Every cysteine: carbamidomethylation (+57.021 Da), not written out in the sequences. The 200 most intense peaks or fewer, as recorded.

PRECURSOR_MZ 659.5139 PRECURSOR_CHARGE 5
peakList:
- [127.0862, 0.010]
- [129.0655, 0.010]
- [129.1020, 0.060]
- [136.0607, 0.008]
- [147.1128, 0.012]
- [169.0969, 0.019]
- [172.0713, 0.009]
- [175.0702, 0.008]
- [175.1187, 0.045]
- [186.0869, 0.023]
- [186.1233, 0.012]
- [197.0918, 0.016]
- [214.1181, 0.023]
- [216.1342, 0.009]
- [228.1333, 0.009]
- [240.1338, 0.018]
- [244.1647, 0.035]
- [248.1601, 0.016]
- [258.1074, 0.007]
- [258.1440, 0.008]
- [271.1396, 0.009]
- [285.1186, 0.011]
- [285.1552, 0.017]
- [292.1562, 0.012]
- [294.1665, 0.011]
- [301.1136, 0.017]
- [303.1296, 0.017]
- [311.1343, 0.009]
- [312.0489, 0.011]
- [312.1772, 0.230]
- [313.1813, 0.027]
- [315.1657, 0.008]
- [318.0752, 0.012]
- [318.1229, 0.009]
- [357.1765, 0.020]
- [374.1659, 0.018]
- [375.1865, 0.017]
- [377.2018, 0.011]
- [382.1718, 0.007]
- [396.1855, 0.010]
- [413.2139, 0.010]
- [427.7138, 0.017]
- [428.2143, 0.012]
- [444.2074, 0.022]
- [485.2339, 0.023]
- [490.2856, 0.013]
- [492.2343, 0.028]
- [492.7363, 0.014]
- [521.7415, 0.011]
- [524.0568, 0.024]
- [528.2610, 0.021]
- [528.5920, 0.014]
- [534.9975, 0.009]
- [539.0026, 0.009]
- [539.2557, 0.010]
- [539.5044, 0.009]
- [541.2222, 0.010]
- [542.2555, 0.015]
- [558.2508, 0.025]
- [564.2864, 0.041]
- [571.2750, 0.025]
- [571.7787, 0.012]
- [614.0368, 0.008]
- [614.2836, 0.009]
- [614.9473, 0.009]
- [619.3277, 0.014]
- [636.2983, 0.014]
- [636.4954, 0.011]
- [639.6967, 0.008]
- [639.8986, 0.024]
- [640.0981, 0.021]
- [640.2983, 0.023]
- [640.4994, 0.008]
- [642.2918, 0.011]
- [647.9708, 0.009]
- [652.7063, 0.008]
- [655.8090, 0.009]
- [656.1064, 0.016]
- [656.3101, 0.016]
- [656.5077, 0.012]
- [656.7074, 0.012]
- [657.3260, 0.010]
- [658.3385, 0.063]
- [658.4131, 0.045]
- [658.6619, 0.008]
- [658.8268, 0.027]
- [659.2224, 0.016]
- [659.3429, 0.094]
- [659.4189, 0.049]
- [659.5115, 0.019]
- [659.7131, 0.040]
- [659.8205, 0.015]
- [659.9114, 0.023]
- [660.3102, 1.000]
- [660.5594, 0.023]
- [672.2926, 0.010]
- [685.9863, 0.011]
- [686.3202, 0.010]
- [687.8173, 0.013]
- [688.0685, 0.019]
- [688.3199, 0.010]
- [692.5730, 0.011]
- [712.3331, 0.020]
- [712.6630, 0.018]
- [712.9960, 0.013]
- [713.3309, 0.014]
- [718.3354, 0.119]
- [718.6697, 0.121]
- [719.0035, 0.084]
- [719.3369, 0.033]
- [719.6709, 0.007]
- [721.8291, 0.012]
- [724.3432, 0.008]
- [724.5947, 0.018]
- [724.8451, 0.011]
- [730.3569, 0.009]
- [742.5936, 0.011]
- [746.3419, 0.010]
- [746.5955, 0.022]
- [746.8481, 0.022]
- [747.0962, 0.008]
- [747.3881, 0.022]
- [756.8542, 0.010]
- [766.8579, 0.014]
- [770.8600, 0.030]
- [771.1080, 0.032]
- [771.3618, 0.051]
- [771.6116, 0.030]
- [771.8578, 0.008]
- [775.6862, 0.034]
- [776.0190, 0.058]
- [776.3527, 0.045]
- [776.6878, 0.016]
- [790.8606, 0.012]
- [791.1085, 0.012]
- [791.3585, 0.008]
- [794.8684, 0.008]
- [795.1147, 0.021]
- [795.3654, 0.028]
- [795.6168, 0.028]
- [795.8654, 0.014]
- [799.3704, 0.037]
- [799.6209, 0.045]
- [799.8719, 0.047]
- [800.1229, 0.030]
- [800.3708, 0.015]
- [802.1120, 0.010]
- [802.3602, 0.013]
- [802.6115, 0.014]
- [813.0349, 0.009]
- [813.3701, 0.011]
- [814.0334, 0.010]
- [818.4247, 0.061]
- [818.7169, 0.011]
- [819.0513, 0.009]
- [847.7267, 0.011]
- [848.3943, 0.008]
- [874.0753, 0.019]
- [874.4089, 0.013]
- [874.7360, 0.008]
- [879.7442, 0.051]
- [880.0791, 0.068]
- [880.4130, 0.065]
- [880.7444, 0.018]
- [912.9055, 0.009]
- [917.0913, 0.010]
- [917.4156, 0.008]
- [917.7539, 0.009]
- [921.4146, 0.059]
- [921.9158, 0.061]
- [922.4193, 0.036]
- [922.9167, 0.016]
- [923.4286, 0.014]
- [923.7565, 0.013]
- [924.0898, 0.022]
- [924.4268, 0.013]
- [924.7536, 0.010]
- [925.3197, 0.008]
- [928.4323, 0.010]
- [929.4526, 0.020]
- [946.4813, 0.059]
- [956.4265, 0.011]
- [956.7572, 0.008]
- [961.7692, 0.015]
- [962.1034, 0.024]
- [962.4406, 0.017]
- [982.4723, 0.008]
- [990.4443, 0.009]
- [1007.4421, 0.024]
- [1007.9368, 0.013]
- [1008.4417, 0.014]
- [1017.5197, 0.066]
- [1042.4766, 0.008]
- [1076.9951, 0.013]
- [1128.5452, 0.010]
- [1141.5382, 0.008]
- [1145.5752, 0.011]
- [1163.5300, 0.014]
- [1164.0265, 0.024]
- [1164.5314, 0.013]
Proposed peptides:
#1 VNGEKEPSKGDPNTEEIRQSDEVGDRDHR (prob. 0.90)
Formula: C132H213N45O54; Precursor mass error: +0.8 ppm; Explained intensity: 30%; Cleavages seen: 15 of 28; Source protein: Alpha-taxilin (TXLNA, P40222); Measured neutral mass: 3292.533 Da; Residues whose order the peaks leave open: E4-E6, P7-K9, G10-D11, I17-D21, V23-D25, R26-D27
Fragment ions:
- 175.1187: y(1) +R
- 312.1772: y(2) +H
- 292.1562: y(4)++ +RD
- 427.7138: y(7)++ +VGD
- 492.2343: y(8)++ +E
- 528.2610: y(13)+++
- 614.2836: y(15)+++ +EE
- 647.9708: y(16)+++ +T
- 685.9863: y(17)+++ +N
- 1076.9951: y(18)++ +P
- 718.3354: y(18)+++
- 775.6862: y(20)+++ +GD
- 879.7442: y(23)+++ +PSK
- 639.6967: y(28)^5
- 214.1181: b(2) +VN
- 271.1396: b(3) +G
- 1141.5382: b(11)
- 571.2750: b(11)++
- 485.2339: b(14)+++ +PNT
- 294.1665: y(2)-H2O
- 197.0918: b(2)-NH3
- 382.1718: b(4)-H2O
- 640.2983: b(6)-NH3
- 982.4723: b(18)-NH3++
- 186.1233: a(2)
- 656.1064: parent-NH3^5
- 659.5115: parent^5
- 301.1136: NGE internal
- 315.1657: GEK internal
- 444.2074: GEKE internal
- 313.1813: y(2) iso1
- 428.2143: y(7)++ iso1
- 492.7363: y(8)++ iso1
- 528.5920: y(13)+++ iso1
- 571.7787: b(11)++ iso1
- 639.8986: y(28)^5 iso1
- 640.0981: y(28)^5 iso2
- 656.3101: parent-NH3^5 iso1
- 656.5077: parent-NH3^5 iso2
- 656.7074: parent-NH3^5 iso3
- 659.7131: parent^5 iso1
- 659.9114: parent^5 iso2
- 686.3202: y(17)+++ iso1
- 718.6697: y(18)+++ iso1
- 719.0035: y(18)+++ iso2
- 719.3369: y(18)+++ iso3
- 776.0190: y(20)+++ iso1
- 776.3527: y(20)+++ iso2
- 776.6878: y(20)+++ iso3
- 880.0791: y(23)+++ iso1
- 880.4130: y(23)+++ iso2
- 880.7444: y(23)+++ iso3

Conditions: The material is from Homo sapiens. Experimental condition: clinical group: histologically normal; time: fetal; material: liver; extract: basic reversed-phase peptide fractionation; method: basic reversed-phase fractionation, LTQ Orbitrap Elite; fraction: 20. Spectra were acquired by HCD fragmentation.